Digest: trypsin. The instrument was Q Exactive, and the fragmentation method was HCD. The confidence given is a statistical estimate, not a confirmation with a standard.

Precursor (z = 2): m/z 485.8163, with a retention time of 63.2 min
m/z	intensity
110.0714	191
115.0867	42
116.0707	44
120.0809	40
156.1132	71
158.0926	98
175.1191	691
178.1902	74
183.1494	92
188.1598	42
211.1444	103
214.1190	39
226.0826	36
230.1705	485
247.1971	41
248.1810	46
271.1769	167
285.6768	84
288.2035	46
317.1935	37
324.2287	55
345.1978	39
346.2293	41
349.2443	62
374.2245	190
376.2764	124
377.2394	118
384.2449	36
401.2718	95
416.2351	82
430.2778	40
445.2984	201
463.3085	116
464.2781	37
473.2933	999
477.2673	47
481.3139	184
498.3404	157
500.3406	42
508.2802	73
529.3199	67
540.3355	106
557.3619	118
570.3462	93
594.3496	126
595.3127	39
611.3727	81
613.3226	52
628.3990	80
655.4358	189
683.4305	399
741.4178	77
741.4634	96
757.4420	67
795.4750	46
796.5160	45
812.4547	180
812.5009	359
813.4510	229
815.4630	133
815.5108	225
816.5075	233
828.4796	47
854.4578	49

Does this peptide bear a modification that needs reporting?
Yes. Modification(s): a TMT 6/10/11-plex tag on the N-terminus.

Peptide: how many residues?
Peptide length = 7 residues.

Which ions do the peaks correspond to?
y1	175.1191
y2	288.2035
y4	498.3404
b2	374.2245
b3	473.2933
b4	570.3462
b5	683.4305
b6	796.5160
y1-NH3	158.0926
y2-NH3	271.1769
y4-NH3	481.3139
a2	346.2293
a3	445.2984
a5	655.4358
int(PIL)	324.2287
intact tag	230.1705

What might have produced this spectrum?
[+229.1629]-GSVPILR
P(correct): 0.95

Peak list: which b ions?
b2, b3, b4, b5 and b6.

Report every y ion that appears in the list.
y1, y2 and y4.

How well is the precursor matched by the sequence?
+0.7 ppm, based on a calculated m/z of 485.8160.

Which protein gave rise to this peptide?
Protein 4.2 (EPB42, P16452), residues 247 to 253.